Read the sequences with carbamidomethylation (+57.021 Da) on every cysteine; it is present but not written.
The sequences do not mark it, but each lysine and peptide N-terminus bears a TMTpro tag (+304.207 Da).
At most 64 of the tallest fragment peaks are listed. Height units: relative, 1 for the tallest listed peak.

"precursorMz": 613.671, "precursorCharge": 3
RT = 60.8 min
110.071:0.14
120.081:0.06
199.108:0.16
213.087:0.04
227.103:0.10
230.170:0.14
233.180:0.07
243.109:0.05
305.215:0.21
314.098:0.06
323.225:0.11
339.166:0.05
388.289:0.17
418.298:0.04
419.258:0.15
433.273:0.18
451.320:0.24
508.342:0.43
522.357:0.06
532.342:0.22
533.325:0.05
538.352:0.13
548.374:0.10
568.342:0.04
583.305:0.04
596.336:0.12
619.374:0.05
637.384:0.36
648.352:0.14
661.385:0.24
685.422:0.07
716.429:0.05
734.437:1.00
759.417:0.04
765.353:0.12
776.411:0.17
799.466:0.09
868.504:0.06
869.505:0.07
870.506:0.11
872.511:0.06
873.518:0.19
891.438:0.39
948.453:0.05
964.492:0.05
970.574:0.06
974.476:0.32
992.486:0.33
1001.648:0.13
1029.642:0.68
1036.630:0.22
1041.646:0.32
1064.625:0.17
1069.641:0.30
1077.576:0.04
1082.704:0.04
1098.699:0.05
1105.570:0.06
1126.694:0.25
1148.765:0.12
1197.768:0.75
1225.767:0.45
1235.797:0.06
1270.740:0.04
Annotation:
* 451.320 = y1 +K
* 508.342 = y2 +G
* 637.384 = y3 +E
* 734.437 = y4 +P
* 419.258 = b1 +N
* 532.342 = b2 +L
* 661.385 = b3 +E
* 776.411 = b4 +D
* 891.438 = b5 +D
* 992.486 = b6 +T
* 1105.570 = b7 +L
* 619.374 = y3-H2O
* 716.429 = y4-H2O
* 974.476 = b6-H2O
* 964.492 = a6
* 1077.576 = a7
* 305.215 = whole tag
Leading candidate: NLEDDTLPEGK
Confidence: 0.99
Alternative assignments: n/a
Modified residues: only the fixed ones
Molecular formula: C67[13C]14H133N15[15N]4O28
Calculated mass: 1837.9919 Da
Matched intensity: 40%
Bonds covered: 10 of 10
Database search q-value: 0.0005
Residues whose order the peaks leave open: none

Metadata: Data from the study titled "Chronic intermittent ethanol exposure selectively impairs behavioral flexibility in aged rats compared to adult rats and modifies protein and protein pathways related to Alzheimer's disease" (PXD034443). Sample: Rattus norvegicus. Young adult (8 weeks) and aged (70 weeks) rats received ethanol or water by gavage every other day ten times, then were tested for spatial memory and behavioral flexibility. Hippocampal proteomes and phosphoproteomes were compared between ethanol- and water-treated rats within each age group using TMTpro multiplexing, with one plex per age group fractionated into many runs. Recorded for this sample: material: hippocampus; time: young adult (8 weeks old at start); tmt mix: ethanol gavage and water gavage rats; fraction: 12. The peptides come from proteins digested with trypsin. MS used: Q Exactive HF.